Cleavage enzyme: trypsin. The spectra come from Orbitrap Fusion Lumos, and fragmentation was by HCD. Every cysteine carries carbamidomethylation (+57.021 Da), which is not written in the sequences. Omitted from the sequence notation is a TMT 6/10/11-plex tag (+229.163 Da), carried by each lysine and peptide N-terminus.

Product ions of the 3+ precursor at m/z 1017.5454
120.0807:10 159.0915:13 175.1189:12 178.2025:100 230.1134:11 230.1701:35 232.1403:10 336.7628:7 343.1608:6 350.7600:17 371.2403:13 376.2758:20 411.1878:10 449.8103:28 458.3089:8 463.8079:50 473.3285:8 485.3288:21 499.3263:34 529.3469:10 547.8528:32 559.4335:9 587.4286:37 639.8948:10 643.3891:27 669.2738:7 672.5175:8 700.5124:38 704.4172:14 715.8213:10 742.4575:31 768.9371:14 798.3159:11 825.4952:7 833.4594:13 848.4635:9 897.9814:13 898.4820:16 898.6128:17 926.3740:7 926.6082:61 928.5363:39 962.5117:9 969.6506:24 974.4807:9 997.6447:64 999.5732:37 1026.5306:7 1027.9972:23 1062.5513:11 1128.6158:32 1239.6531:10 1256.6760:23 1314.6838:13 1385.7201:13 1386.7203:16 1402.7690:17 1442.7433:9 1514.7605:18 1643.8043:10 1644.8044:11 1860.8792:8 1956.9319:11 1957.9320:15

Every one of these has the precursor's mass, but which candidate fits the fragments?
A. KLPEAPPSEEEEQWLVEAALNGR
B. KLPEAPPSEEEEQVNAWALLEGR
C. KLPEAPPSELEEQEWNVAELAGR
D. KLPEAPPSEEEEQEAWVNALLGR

D, namely KLPEAPPSEEEEQEAWVNALLGR. Match counts for b and y ions: 21 for A, 21 for B, 15 for C and 28 for D.

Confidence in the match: high
Identified fragments:
159.0915	imm(W)
175.1189	y1
230.1701	tag ion
232.1403	y2
350.7600	b2²⁺
411.1878	PPSE internal
458.3089	y4
463.8079	b4²⁺
499.3263	b5²⁺
529.3469	y5
547.8528	b6²⁺
559.4335	a1
587.4286	b1
639.8948	b8²⁺
643.3891	y6
669.2738	PPSEEE internal
672.5175	a2
700.5124	b2
704.4172	b9²⁺
742.4575	y7
768.9371	b10²⁺
833.4594	b11²⁺
897.9814	b12²⁺
898.4820	b12²⁺+i
898.6128	a4
926.6082	b4
928.5363	y8
969.6506	a5
997.6447	b5
999.5732	y9
1026.5306	b14²⁺
1128.6158	y10
1239.6531	y11-NH3
1256.6760	y11
1385.7201	y12
1386.7203	y12+i
1514.7605	y13
1643.8043	y14
1644.8044	y14+i
1956.9319	y17
1957.9320	y17+i